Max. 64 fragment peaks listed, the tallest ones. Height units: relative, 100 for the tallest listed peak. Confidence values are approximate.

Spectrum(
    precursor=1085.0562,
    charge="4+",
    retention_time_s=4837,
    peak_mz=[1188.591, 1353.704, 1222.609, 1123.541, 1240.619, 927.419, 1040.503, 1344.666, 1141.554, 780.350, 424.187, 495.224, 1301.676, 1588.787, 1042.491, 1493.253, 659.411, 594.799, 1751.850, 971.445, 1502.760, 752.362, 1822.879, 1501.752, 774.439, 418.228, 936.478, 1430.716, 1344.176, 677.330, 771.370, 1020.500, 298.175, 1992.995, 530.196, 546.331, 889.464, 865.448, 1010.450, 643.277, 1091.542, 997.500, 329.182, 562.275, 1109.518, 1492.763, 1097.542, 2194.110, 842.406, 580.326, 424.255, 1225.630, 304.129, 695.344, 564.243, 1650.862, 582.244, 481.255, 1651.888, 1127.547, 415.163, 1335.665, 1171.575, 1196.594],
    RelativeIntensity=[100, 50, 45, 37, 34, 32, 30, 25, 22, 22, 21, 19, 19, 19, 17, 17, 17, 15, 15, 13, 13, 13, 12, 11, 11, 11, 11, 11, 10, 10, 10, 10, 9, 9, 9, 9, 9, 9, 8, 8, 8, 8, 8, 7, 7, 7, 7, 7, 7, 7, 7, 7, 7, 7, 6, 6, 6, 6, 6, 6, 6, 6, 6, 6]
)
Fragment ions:
y(4)	418.228
y(5)	546.331
y(6)	659.411
y(7)	774.439
y(8)	889.464
y(9)	1020.500
y(10)	1091.542
y(11)	1188.591
y(11)^2+	594.799
y(12)	1301.676
y(13)	1430.716
y(14)	1501.752
y(15)	1588.787
y(16)	1751.850
y(17)	1822.879
y(19)	1992.995
y(25)^2+	1344.176
y(28)^2+	1492.763
b(7)	780.350
b(8)	927.419
b(9)	1040.503
b(10)	1141.554
b(11)	1240.619
b(12)	1353.704
b(15)	1650.862
y(3)-H2O	329.182
y(11)-NH3	1171.575
y(25)-NH3^2+	1335.665
b(10)-H2O	1123.541
b(10)-H2O^2+	562.275
b(11)-H2O	1222.609
a(7)	752.362
int. IPS	298.175
int. PAMD	415.163
int. PYY	424.187
int. PYYA	495.224
int. PAMDDL	643.277
int. PYYASL	695.344
y(25)^2+ 13C	1344.666
y(28)^2+ 13C	1493.253
y(14) 13C	1502.760
Leading candidate: IDDAEVHFLTVIPSLPYYASLGLAYSAELPAMDDLKAEAK (confidence 0.99)
Modified residues: none
Chemical formula: C199H306N44O62S
Theoretical neutral mass: 4336.1865 Da
Precursor mass error: +2.1 ppm
Bond coverage: 22 of 39
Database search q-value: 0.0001
Taxon: Escherichia coli
Order taken from the database: I1-H7, P13-L15, P16-L21, G22-L23, A37-K40

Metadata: Sample: Escherichia coli. The peptides come from proteins digested with trypsin. Recorded with HCD fragmentation (instrument: Q Exactive).